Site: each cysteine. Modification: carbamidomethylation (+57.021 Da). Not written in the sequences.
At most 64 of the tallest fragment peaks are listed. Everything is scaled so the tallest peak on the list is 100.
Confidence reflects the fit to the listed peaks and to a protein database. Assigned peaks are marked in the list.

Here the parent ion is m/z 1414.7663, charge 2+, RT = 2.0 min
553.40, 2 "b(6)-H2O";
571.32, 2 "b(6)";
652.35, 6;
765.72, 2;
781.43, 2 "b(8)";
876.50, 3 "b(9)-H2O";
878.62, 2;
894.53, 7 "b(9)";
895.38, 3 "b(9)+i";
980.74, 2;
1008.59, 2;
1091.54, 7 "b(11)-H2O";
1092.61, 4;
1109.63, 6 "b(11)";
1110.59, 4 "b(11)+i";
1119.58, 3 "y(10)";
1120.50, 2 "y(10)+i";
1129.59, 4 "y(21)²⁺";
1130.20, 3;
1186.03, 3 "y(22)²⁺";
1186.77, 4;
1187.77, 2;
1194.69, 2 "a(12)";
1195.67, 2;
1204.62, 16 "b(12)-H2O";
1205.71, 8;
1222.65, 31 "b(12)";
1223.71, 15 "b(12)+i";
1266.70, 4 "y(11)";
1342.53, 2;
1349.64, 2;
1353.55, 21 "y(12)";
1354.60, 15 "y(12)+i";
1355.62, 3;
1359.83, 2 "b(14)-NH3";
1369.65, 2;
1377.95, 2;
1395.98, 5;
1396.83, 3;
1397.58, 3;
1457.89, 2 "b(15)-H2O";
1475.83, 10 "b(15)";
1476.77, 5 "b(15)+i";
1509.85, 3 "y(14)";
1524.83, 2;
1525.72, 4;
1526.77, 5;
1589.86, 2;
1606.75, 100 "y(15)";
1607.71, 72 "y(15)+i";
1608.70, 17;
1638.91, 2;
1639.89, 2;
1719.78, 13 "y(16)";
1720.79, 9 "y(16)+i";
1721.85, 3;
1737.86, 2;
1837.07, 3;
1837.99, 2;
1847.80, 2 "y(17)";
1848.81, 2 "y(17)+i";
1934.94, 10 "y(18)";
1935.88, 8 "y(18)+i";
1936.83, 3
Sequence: SGVTILPLLSQIPGVSFTEQEAAELTK - 0.90
Mods: none
Calculated monoisotopic mass: 2827.5219 Da
Precursor error: -1.4 ppm
Matched intensity: 79%
Cleavages seen: 11 of 26
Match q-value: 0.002
Termini: one end was not made by the enzyme

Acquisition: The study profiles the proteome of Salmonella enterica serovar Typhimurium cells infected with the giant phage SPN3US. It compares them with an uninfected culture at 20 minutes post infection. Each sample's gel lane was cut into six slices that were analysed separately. The protease here was trypsin. The spectra were recorded on LTQ Orbitrap Velos. Fragment masses are of low resolution, good to about 0.5 m/z.